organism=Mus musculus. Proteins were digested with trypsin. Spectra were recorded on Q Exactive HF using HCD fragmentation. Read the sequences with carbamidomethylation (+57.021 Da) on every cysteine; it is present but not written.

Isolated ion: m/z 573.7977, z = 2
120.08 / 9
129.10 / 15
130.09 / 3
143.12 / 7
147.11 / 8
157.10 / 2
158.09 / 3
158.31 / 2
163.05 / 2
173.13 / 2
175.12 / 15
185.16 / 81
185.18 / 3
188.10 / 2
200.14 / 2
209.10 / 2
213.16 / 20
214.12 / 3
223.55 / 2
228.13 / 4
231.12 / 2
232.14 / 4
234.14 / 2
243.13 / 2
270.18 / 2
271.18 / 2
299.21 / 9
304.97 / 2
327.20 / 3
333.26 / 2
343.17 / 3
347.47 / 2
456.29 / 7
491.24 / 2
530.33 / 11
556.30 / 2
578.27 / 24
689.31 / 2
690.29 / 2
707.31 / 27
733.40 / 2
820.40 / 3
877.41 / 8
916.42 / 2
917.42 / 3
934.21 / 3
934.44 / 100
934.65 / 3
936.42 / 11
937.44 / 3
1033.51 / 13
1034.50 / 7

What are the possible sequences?
1. IVGGIESMQGR 99%

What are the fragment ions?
{"y1 +R": 175.12, "y2 +G": 232.14, "y4 +MQ": 491.24, "y5 +S": 578.27, "y6 +E": 707.31, "y7 +I": 820.40, "y8 +G": 877.41, "y9 +G": 934.44, "y10 +V": 1033.51, "b2 +IV": 213.16, "b3 +G": 270.18, "b4 +G": 327.20, "y1-NH3": 158.09, "y3-NH3": 343.17, "y6-H2O": 689.31, "y6-NH3": 690.29, "y9-H2O": 916.42, "y9-NH3": 917.42, "a2": 185.16, "a4": 299.21, "internal-VG-CO": 129.10, "internal-VG": 157.10, "internal-VGG": 214.12, "internal-GGI": 228.13, "internal-IE": 243.13}

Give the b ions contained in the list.
b2, b3 and b4.